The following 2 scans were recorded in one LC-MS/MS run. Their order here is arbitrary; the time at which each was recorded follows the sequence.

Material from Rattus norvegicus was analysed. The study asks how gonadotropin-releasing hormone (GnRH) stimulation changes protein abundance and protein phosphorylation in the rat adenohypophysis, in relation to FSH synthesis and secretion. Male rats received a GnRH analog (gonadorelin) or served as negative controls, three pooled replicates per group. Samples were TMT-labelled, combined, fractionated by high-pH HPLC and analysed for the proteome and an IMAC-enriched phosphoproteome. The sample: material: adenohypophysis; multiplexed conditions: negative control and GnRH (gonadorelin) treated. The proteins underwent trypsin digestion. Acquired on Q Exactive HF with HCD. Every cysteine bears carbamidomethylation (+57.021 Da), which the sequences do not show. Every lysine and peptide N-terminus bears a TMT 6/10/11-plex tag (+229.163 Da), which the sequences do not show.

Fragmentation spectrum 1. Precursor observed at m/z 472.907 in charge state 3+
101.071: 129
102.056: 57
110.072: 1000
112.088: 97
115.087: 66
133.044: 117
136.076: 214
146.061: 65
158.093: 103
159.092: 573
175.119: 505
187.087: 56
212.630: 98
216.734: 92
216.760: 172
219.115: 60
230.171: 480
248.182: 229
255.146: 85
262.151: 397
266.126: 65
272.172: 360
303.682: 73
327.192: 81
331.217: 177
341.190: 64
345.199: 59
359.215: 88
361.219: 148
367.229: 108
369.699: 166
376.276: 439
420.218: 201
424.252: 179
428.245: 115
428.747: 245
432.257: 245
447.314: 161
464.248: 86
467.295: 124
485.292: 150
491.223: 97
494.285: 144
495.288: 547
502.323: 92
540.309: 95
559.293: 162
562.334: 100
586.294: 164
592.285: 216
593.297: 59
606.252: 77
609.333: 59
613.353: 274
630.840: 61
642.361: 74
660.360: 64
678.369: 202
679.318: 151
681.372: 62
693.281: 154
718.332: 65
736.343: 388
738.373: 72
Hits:
  HGAWGSCAVSR	confident
Fragment assignments: H immonium = 110.072, W immonium = 159.092, b3 = 495.288, y1 = 175.119, cleaved tag = 230.171, y2 = 262.151, y7 = 736.343, y4 = 432.257, y5 = 592.285, b2 = 424.252, b5²⁺ = 369.699, y6 = 679.318, y3 = 361.219, a3 = 467.295, C(cam) immonium = 133.044, b1 = 367.229, y1-NH3 = 158.093, b2²⁺ = 212.630, R-NH3 immonium = 112.088, y7-H2O = 718.332, b4²⁺ = 341.190, b4 = 681.372
Eluted at 15.3 min

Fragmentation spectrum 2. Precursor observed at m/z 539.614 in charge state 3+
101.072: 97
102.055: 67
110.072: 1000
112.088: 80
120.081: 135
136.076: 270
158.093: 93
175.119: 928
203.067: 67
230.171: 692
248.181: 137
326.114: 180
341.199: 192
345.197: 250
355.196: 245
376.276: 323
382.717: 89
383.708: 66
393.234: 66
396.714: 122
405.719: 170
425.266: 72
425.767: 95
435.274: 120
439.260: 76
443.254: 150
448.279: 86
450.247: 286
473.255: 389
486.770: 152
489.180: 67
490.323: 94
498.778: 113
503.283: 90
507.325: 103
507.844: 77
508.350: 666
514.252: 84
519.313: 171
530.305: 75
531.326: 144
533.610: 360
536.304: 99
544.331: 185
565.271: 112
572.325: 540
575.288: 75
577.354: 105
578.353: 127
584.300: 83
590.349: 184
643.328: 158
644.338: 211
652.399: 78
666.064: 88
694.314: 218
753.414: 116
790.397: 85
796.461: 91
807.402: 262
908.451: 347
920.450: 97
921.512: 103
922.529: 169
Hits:
  N(deam)QVHTLEDFQR	confident
Fragment assignments: H immonium = 110.072, y1 = 175.119, cleaved tag = 230.171, b3 = 572.325, b2 = 473.255, parent-H2O³⁺ = 533.610, y7 = 908.451, y3 = 450.247, y6 = 807.402, b1 = 345.197, b4²⁺ = 355.196, y5 = 694.314, a3 = 544.331, b5²⁺ = 405.719, F immonium = 120.081, b5-H2O²⁺ = 396.714, y4 = 565.271, Q immonium = 101.072, y1-NH3 = 158.093, y8-H2O²⁺ = 514.252, b8²⁺ = 584.300, R-NH3 immonium = 112.088, b8-H2O²⁺ = 575.288, E immonium = 102.055
Eluted at 27.8 min